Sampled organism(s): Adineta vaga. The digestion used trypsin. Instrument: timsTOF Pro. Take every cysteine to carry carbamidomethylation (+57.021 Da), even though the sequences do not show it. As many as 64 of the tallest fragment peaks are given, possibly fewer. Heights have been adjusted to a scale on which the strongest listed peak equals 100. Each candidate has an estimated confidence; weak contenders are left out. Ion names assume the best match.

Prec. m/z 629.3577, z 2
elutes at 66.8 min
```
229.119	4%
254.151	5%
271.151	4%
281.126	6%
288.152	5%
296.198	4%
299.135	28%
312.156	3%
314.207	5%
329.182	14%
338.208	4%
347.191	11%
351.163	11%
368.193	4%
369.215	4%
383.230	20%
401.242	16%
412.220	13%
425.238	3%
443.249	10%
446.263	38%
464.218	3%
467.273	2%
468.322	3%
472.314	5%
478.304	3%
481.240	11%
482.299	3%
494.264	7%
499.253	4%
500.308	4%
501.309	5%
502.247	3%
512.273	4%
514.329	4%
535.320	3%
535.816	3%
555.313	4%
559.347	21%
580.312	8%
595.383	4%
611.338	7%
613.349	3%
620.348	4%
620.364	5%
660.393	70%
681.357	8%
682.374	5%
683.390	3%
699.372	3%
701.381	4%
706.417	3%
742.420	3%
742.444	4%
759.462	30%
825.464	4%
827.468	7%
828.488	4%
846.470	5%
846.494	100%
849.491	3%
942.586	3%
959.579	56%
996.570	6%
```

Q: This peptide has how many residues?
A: Residues: 12.

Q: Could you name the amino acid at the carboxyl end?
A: It is lysine (K).

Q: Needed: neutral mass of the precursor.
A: Evaluating 2 × (m/z − 1.00728) gives 1256.701 Da.

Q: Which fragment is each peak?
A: 846.494 = y8, 660.393 = y6, 959.579 = y9, 446.263 = y4, 759.462 = y7, 299.135 = b3, 559.347 = y5, 401.242 = internal-LSVT, 329.182 = y3-H2O, 412.220 = b4, 347.191 = y3, 481.240 = b5-H2O, 443.249 = internal-TIVE, 681.357 = b7-H2O, 580.312 = b6-H2O, 281.126 = b3-H2O, 314.207 = internal-VTI, 620.348 = precursor-H2O^2, 828.488 = y8-H2O, 499.253 = b5, 296.198 = internal-VTI-H2O, 742.444 = y7-NH3, 229.119 = internal-VE, 535.816 = y10-H2O^2 M+1, 535.320 = y10-H2O^2, 699.372 = b7

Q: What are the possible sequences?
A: [+42.0106]-AGQLSVTIVEAK (confidence 0.99)

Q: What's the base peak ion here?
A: The ion at m/z 846.494 is y8, corresponding to the last 8 residues (SVTIVEAK), charge 1+.

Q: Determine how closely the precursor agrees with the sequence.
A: That is an error of +2.6 ppm, since the calculated m/z is 629.3561.

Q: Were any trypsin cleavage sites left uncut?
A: It has none.